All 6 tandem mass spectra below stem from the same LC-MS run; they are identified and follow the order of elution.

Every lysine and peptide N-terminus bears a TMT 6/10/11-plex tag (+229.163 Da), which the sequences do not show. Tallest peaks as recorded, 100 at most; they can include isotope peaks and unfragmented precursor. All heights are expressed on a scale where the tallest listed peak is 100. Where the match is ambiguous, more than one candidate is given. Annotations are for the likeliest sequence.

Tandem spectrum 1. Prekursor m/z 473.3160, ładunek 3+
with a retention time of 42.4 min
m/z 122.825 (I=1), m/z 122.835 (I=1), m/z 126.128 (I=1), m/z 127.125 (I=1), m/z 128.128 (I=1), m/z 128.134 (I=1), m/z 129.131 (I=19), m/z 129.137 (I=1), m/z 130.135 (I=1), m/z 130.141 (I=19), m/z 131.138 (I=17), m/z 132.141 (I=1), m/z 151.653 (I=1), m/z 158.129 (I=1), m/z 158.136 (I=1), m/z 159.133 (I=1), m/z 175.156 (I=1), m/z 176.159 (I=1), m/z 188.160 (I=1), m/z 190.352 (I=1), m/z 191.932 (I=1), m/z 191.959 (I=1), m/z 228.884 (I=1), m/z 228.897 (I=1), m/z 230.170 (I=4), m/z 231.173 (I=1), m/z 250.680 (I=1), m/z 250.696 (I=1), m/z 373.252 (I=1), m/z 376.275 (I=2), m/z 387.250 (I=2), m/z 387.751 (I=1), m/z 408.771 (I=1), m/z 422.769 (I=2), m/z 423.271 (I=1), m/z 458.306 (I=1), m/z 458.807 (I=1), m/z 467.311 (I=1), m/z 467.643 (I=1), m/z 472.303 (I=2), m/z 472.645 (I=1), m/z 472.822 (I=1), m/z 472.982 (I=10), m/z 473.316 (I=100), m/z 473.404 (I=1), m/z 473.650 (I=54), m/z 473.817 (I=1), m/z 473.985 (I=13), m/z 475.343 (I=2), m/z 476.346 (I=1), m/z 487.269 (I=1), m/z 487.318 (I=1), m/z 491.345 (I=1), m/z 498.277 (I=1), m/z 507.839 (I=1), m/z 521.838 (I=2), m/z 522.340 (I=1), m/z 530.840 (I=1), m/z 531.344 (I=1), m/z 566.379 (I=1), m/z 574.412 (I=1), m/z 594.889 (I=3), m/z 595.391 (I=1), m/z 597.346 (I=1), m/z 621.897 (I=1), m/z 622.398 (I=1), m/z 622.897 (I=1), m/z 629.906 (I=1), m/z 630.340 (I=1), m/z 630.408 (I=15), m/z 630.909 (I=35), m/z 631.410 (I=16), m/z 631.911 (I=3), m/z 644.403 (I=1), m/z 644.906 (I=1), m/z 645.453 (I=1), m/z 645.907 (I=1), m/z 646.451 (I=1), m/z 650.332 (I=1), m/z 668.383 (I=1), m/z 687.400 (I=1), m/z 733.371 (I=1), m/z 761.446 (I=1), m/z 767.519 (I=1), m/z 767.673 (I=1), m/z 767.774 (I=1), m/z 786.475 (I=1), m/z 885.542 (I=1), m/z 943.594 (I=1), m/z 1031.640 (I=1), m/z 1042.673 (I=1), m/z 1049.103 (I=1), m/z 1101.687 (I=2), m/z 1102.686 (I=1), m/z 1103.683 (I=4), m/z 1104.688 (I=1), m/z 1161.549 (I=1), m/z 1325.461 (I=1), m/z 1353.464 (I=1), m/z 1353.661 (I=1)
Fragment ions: y1 (376.28); y2 (475.34); y3 (574.41); y4 (645.45); y6 2+ (566.38); b3 2+ (387.25); b4 2+ (422.77); b5 (943.59); b6 (1042.67); b6 2+ (521.84); parent-H2O 3+ (467.31); parent 3+ (473.32); tag ion (230.17); tag reporter (126.13); tag reporter (127.13); tag reporter (128.13); tag reporter (128.13); tag reporter (129.13); tag reporter (129.14); tag reporter (130.14); tag reporter (130.14); tag reporter (131.14); tag reporter iso1 (132.14); tag ion iso1 (231.17); b3 2+ iso1 (387.75); b4 2+ iso1 (423.27); parent-H2O 3+ iso1 (467.64); parent 3+ iso1 (473.65); parent 3+ iso2 (473.99); y2 iso1 (476.35); b6 2+ iso1 (522.34); y4 iso1 (646.45)
Top hit: GKEAVVK
Match probability: 90%
Monoisotopic mass: 1416.9273 Da
Error: -0.8 ppm
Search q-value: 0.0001
Probable second peptide in the scan: EAGYTAVVSHR, charge 3, m/z 473.59; its peaks: b3 (487.27); y4 (498.28); y5 (597.35); b4 (650.33); y6 (668.38)

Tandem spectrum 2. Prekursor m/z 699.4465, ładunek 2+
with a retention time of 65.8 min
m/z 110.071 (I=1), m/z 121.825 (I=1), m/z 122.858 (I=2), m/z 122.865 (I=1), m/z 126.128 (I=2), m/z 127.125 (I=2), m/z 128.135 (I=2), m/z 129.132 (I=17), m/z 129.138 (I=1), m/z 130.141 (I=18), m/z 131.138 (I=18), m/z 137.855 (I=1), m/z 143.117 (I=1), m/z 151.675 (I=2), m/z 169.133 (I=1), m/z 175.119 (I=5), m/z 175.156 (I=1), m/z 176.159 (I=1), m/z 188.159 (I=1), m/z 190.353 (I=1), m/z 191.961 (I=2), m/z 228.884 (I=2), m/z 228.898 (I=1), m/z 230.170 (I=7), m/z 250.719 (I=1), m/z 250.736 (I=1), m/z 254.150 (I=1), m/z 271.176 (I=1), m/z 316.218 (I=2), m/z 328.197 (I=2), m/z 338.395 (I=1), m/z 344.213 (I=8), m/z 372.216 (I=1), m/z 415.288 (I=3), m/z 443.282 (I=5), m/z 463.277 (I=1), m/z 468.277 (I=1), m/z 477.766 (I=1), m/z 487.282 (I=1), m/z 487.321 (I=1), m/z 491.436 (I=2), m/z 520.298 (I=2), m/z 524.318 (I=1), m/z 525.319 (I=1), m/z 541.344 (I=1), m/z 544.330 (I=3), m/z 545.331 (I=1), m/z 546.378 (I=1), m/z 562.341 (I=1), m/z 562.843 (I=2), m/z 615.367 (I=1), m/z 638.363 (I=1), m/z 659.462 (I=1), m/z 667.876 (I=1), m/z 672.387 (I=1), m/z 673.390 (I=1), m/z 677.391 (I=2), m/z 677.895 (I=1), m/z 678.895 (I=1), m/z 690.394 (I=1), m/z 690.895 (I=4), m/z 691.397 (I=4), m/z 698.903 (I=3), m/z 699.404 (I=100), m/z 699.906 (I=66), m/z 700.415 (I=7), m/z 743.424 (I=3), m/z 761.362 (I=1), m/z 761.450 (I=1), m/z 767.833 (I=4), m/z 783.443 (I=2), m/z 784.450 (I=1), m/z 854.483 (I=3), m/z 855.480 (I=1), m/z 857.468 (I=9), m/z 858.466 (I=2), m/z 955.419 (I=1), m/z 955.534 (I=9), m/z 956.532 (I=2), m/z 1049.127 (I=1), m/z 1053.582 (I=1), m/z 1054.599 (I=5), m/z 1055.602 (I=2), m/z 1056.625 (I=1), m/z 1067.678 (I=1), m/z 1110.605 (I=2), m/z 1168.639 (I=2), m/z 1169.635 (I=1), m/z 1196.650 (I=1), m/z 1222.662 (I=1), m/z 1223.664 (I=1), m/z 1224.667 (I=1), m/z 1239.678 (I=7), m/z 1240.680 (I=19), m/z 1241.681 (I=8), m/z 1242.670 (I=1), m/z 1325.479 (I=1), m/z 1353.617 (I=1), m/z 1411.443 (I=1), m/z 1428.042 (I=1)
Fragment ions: y3 (546.38); y4 (659.46); y8 (1067.68); b2 (468.28); imm H (110.07); tag ion (230.17); tag reporter (126.13); tag reporter (127.13); tag reporter (128.14); tag reporter (129.13); tag reporter (129.14); tag reporter (130.14); tag reporter (131.14)
Top hit: THASILAVK
Match probability: 90%
Monoisotopic mass: 1396.8808 Da
Error: -1.7 ppm
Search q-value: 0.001
Probable second peptide in the scan: NVTAGANPVGIR, charge 2, m/z 699.41; its peaks: y1 (175.12); b2 (443.28); y5 (541.34); b3 (544.33); b4 (615.37); b5 (672.39); b6 (743.42); y8 (783.44); y9 (854.48); b7 (857.47); y10 (955.53); b9 (1053.58); y11 (1054.60); b10 (1110.61)

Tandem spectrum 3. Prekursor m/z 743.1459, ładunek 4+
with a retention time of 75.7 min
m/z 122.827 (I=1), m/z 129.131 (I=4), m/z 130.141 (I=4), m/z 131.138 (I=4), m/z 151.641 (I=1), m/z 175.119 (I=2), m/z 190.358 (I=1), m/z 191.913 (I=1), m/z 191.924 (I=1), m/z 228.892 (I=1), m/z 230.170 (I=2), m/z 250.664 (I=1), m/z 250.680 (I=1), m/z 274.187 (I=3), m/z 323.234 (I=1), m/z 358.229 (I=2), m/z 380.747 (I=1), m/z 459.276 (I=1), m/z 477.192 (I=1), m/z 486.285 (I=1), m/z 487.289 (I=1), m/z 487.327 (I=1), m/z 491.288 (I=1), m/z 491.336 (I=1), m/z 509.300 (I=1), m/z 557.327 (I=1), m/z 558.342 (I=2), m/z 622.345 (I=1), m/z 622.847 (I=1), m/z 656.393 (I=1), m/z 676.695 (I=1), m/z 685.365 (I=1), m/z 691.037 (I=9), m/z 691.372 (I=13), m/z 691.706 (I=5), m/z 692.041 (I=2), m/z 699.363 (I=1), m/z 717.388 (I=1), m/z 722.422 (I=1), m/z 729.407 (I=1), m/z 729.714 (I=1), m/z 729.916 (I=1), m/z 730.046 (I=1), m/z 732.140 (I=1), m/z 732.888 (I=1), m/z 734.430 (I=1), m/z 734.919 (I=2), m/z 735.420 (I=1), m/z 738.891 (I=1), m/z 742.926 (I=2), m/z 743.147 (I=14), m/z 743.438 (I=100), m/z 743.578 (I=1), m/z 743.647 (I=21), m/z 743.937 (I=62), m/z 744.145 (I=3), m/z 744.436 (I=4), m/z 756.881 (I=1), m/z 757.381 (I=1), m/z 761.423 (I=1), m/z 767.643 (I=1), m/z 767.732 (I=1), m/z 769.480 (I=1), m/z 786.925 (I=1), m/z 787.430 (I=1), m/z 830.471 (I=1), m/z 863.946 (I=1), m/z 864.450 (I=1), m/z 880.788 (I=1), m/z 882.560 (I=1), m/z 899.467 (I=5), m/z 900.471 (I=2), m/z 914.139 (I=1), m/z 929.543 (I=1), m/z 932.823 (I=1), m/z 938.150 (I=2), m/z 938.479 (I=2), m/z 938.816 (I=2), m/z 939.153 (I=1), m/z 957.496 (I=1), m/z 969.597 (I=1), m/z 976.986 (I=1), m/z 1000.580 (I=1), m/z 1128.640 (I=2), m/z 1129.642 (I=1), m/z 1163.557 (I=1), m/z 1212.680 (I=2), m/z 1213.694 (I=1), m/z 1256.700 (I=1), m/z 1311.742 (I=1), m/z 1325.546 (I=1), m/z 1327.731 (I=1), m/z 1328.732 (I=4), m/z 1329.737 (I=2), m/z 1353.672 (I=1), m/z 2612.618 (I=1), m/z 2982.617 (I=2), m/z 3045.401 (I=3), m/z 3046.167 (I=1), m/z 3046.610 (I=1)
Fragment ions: y1 (175.12); y3 2+ (323.23); y4 2+ (380.75); y6 2+ (509.30); y8 2+ (622.35); y10 2+ (729.41); y11 2+ (786.93); y15 3+ (691.04); b3 (459.28); b4 (558.34); b7 (899.47); b11 2+ (699.36); b12 2+ (756.88); b14 2+ (863.95); b16 2+ (976.99); parent-NH3 4+ (738.89); parent 4+ (743.15); tag ion (230.17); tag reporter (129.13); tag reporter (130.14); tag reporter (131.14); y8 2+ iso1 (622.85); y15 3+ iso1 (691.37); y15 3+ iso2 (691.71); y15 3+ iso3 (692.04); b12 2+ iso1 (757.38); y11 2+ iso1 (787.43); b14 2+ iso1 (864.45); b7 iso1 (900.47)
Top hit: TAGVPEDVRQDDLTPEQEDKIR
Match probability: 90%
Monoisotopic mass: 2968.5507 Da
Error: +1.3 ppm
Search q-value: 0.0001
Probable second peptide in the scan: QQAVLLSGGEVR, charge 2, m/z 743.43; its peaks: y2 (274.19); b2 (486.29); b3 (557.33); b4 (656.39); y7 (717.39); b5 (769.48); y8 (830.47); b6 (882.56); y9 (929.54); b7 (969.60); y10 (1000.58); y11 (1128.64); b10 (1212.68); b11 (1311.74)

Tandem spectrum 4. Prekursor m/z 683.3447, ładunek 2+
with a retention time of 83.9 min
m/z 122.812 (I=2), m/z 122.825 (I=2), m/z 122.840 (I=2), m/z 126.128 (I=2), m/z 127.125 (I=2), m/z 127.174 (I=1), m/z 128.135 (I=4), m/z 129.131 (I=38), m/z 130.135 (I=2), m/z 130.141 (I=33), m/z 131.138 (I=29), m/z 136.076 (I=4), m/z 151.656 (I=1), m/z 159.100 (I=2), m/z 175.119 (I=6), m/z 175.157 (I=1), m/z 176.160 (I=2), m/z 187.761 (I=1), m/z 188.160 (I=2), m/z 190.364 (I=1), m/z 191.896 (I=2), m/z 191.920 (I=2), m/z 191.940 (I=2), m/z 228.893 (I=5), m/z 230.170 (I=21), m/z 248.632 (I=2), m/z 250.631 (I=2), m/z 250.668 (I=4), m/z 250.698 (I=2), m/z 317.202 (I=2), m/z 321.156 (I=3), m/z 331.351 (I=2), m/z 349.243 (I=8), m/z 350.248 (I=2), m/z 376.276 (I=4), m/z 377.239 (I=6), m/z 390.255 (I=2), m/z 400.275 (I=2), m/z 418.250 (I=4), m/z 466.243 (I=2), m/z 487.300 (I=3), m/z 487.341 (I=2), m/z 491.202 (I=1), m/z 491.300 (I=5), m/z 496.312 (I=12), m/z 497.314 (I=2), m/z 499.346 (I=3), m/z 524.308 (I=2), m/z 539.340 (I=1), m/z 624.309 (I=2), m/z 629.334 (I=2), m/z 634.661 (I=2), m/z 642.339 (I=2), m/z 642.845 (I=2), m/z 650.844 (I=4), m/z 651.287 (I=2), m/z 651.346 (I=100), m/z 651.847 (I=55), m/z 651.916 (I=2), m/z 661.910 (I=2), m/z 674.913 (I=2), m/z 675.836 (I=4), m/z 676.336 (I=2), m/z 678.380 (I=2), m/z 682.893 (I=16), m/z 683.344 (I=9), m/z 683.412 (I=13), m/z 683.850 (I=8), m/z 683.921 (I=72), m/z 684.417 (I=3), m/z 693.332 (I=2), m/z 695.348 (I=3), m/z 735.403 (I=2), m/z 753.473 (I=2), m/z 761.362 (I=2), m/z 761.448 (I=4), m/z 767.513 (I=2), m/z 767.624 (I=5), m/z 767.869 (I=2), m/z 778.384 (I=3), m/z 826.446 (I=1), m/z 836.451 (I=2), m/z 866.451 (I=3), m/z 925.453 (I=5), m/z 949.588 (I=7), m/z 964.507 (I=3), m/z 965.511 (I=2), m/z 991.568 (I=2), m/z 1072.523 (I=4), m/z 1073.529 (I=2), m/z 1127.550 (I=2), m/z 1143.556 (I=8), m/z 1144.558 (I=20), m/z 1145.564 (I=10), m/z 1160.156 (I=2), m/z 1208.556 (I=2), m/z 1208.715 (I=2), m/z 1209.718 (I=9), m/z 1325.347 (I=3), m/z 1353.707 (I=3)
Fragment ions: y1 (175.12); y3 (466.24); y5 (624.31); y6 (695.35); b1 (377.24); b2 (524.31); y2-NH3 (321.16); y7-CH4SO (778.38); y8-CH4SO (925.45); b4-CH4SO (678.38); b5-CH4SO (735.40); b6-CH4SO (836.45); b7-CH4SO (964.51); a1 (349.24); a2 (496.31); parent-CH4SO 2+ (651.35); parent 2+ (683.34); imm Y (136.08); tag ion (230.17); tag reporter (126.13); tag reporter (127.13); tag reporter (128.14); tag reporter (129.13); tag reporter (130.14); tag reporter (130.14); tag reporter (131.14); a1 iso1 (350.25); a2 iso1 (497.31); parent-CH4SO 2+ iso1 (651.85); parent 2+ iso1 (683.85)
Top hit: FFM(ox)AGTQYR
Match probability: 90%
Monoisotopic mass: 1364.6750 Da
Error: -0.1 ppm
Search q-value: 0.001
Probable second peptide in the scan: GIVPDDYK, charge 2, m/z 682.90; its peaks: y1 (376.28); b2 (400.28); b3 (499.35); y2 (539.34); b6 (826.45); y5 (866.45); y6 (965.51)

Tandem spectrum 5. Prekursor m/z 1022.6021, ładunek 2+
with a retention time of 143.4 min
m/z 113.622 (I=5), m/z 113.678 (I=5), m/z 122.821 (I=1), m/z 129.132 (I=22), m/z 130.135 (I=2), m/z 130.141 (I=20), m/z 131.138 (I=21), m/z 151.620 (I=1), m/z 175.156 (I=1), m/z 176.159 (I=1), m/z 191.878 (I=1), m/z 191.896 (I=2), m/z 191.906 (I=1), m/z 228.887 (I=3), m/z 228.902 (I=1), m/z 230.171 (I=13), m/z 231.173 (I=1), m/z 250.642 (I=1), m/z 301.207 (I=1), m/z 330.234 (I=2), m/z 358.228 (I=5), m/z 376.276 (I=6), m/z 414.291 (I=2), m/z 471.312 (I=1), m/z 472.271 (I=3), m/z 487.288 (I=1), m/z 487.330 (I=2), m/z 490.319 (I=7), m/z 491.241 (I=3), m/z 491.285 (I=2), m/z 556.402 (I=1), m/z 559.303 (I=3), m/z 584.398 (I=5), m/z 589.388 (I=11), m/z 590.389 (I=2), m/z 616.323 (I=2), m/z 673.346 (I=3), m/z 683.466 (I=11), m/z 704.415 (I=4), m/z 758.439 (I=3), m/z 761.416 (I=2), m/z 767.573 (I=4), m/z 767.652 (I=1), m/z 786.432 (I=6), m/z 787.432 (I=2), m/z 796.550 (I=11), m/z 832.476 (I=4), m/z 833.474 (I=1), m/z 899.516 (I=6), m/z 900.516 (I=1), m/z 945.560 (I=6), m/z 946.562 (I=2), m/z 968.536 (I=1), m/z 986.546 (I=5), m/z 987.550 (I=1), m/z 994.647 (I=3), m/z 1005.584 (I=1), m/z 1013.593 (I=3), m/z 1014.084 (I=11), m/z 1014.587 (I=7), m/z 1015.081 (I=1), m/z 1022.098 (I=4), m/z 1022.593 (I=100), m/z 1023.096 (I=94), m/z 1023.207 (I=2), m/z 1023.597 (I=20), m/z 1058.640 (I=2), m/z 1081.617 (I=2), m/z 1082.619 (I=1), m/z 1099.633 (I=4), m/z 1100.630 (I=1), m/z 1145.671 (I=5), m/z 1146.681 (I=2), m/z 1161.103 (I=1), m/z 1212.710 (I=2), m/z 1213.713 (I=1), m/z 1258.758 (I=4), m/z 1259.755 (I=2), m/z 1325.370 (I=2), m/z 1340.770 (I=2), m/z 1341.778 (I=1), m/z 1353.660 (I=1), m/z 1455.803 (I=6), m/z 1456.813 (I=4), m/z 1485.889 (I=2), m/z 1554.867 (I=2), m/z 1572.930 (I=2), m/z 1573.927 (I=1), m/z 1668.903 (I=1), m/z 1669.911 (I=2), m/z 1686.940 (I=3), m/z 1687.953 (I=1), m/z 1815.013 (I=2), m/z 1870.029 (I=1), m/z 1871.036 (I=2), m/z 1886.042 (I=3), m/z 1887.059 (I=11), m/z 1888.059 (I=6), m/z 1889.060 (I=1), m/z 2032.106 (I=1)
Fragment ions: y1 (376.28); y2 (490.32); y3 (589.39); y4 (704.42); y5 (832.48); y6 (945.56); y7 (1058.64); y8 (1145.67); y9 (1258.76); y12 (1485.89); y13 (1572.93); b1 (358.23); b2 (472.27); b3 (559.30); b4 (616.32); b5 (673.35); b6 (786.43); b7 (899.52); b8 (986.55); b9 (1099.63); b10 (1212.71); b11 (1340.77); b12 (1455.80); b13 (1554.87); b14 (1668.90); b8-H2O (968.54); b9-H2O (1081.62); a1 (330.23); a6 (758.44); parent-H2O 2+ (1013.59); parent-NH3 2+ (1014.08); parent 2+ (1022.59); tag ion (230.17); tag reporter (129.13); tag reporter (130.14); tag reporter (130.14); tag reporter (131.14); tag ion iso1 (231.17); y3 iso1 (590.39); b6 iso1 (787.43); y5 iso1 (833.47); b7 iso1 (900.52); y6 iso1 (946.56); b8 iso1 (987.55); parent-NH3 2+ iso1 (1014.59); parent-NH3 2+ iso2 (1015.08); parent 2+ iso1 (1023.10); parent 2+ iso2 (1023.60); b9-H2O iso1 (1082.62); b9 iso1 (1100.63); y8 iso1 (1146.68); b10 iso1 (1213.71); y9 iso1 (1259.76); b11 iso1 (1341.78); b12 iso1 (1456.81); y13 iso1 (1573.93); b14 iso1 (1669.91)
Top hit: QNSGGILSILQDVNK
Match probability: 90%
Monoisotopic mass: 2043.1730 Da
Error: +8.1 ppm
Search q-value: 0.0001

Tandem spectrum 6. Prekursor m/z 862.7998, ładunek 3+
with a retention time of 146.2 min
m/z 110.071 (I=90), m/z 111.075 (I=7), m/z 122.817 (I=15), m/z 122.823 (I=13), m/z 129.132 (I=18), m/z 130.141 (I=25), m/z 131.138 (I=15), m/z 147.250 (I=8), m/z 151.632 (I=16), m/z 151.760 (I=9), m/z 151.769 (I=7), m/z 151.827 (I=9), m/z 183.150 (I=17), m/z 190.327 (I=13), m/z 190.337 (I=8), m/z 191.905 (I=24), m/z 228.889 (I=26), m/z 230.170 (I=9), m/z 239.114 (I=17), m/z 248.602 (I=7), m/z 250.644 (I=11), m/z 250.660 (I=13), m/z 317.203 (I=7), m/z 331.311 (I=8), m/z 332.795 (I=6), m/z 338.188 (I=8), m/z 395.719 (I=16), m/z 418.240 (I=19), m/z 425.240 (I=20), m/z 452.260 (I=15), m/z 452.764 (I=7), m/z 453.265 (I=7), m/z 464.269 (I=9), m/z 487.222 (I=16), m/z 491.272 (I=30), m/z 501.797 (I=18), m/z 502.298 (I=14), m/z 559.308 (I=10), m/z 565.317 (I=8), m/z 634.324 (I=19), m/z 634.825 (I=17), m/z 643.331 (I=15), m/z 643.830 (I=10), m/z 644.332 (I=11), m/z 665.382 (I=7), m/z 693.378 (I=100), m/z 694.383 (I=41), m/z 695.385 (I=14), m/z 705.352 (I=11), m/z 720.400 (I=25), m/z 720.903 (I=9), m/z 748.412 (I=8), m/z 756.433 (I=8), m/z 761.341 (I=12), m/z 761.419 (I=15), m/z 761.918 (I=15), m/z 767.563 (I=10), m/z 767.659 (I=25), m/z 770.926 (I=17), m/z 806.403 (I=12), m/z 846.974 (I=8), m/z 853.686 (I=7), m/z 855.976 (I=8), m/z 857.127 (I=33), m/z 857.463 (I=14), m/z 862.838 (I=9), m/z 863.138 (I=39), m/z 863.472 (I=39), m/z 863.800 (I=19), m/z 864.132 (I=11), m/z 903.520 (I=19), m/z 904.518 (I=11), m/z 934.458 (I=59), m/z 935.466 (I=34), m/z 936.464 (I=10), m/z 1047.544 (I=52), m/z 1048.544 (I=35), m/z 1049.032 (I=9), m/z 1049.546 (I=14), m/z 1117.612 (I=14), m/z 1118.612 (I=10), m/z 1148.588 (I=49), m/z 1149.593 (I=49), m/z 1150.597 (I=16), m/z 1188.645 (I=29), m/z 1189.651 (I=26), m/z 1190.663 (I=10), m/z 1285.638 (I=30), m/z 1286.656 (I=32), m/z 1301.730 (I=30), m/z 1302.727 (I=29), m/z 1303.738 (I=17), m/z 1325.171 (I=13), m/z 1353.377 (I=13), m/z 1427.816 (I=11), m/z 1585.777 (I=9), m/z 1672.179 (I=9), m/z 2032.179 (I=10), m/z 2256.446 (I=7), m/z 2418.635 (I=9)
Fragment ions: y4 (418.24); y7 (705.35); y8 (806.40); y10 (934.46); y11 (1047.54); y12 (1148.59); y13 (1285.64); y13 2+ (643.33); b1 (317.20); b2 (464.27); b3 (565.32); b4 (693.38); b6 (903.52); b8 (1117.61); b9 (1188.65); b10 (1301.73); y13-H2O 2+ (634.32); b12-H2O 2+ (761.42); b14-NH3 2+ (846.97); a4 (665.38); parent-NH3 3+ (857.13); int HT (239.11); int PIVD (425.24); imm H (110.07); tag ion (230.17); tag reporter (129.13); tag reporter (130.14); tag reporter (131.14); imm H iso1 (111.08); y13-H2O 2+ iso1 (634.83); y13 2+ iso1 (643.83); y13 2+ iso2 (644.33); b4 iso1 (694.38); b4 iso2 (695.39); b12-H2O 2+ iso1 (761.92); parent-NH3 3+ iso1 (857.46); b6 iso1 (904.52); y10 iso1 (935.47); y10 iso2 (936.46); y11 iso1 (1048.54); y11 iso2 (1049.55); b8 iso1 (1118.61); y12 iso1 (1149.59); y12 iso2 (1150.60); b9 iso1 (1189.65); b9 iso2 (1190.66); b10 iso1 (1302.73); b10 iso2 (1303.74)
Top hit: SFTQPIVDAIHTLGATSAEVSGR
Match probability: 99%
Monoisotopic mass: 2585.3652 Da
Error: +4.8 ppm
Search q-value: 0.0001

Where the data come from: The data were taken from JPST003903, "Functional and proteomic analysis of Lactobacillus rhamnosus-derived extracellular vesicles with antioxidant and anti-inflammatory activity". Source organism: Lacticaseibacillus rhamnosus. The study compares the proteomes of naturally secreted extracellular vesicles (EVs) and artificially generated cell-derived vesicles (CDVs) from a water kefir isolate of Lactobacillus rhamnosus. The vesicle types were also compared in antioxidant and anti-inflammatory cell assays. Six samples were TMT 6-plex labelled and pooled into one LC-MS/MS run. Experimental condition: strain: BS-Pro-8 (KCTC 15876BP); material: bacterial vesicles (extracellular vesicles and cell-derived vesicles, pooled); method: TMT 6-plex, nano-LC C18, Orbitrap Exploris 480; tmt channels: extracellular vesicles and cell-derived vesicles. Peptides were generated by digestion with trypsin. MS/MS fragmentation: HCD.